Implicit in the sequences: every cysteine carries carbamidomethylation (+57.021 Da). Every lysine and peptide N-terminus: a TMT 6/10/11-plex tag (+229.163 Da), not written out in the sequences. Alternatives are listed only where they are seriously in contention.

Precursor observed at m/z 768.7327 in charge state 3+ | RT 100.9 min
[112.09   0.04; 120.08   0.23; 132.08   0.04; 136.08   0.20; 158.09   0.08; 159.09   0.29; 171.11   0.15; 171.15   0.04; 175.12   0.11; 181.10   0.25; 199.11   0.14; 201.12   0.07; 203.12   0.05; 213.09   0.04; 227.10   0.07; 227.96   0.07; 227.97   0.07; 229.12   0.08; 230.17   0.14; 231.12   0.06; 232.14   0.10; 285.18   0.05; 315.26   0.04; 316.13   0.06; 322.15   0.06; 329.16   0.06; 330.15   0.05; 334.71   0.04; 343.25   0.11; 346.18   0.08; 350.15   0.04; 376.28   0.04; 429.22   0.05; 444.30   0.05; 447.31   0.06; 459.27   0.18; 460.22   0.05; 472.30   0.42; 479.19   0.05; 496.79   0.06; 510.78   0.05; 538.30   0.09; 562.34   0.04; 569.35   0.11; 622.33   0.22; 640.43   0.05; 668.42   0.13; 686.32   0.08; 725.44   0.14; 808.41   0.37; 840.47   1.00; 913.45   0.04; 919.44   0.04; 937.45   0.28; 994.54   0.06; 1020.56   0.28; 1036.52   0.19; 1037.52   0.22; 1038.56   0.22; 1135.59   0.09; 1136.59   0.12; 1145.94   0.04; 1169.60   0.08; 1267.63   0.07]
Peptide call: IEPVGDPTMVVEWYLNGR (very high)
PTMs: only the fixed ones
Molecular formula: C102[13C]4H163N24[15N]O30S
Monoisotopic mass: 2303.1823 Da
Matched intensity: 85%
Bonds covered: 16 of 17
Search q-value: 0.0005
Taxon: Drosophila melanogaster
Observed mass: 2303.176 Da
Fragment annotation: 840.47 b6+, 472.30 b2+, 808.41 y6+, 159.09 imm. W, 937.45 y7+, 1020.56 b8-H2O+, 181.10 internal-PT-H2O, 1037.52 y8+ 13C, 622.33 y5+, 1038.56 b8+, 136.08 imm. Y, 1036.52 y8+, 459.27 y4+, 171.11 internal-PT-CO, 230.17 whole tag, 725.44 b5+, 199.11 internal-PT, 668.42 b4+, 1136.59 y9+ 13C, 343.25 b1+, 175.12 y1+, 569.35 b3+, 232.14 y2+, 1135.59 y9+, 346.18 y3+, 158.09 y1-NH3+, 1169.60 b9+, 229.12 internal-VE, 227.10 internal-EP, 201.12 internal-VE-CO, 231.12 internal-MV, 316.13 internal-EW, 329.16 y3-NH3+, 322.15 internal-WY-CO, 330.15 internal-PTM, 640.43 a4+, 203.12 internal-MV-CO, 429.22 internal-PTMV, 444.30 a2+, 479.19 internal-EWY, 460.22 y7-H2O++, 919.44 y7-H2O+, 350.15 internal-WY, 112.09 imm. R-NH3, 315.26 a1+, 213.09 internal-DP

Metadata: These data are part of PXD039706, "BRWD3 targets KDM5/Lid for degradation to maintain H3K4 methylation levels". This sample is of Drosophila melanogaster origin. Experimental condition: material: embryos; time: 18-24 h after egg laying; extract: anti-HA immunoprecipitation; mixed conditions: BRWD3-HA IP and Oregon-R control IP, 3 replicates each. Proteins were cut into peptides with trypsin. Instrument: Orbitrap Fusion (fragmentation by HCD).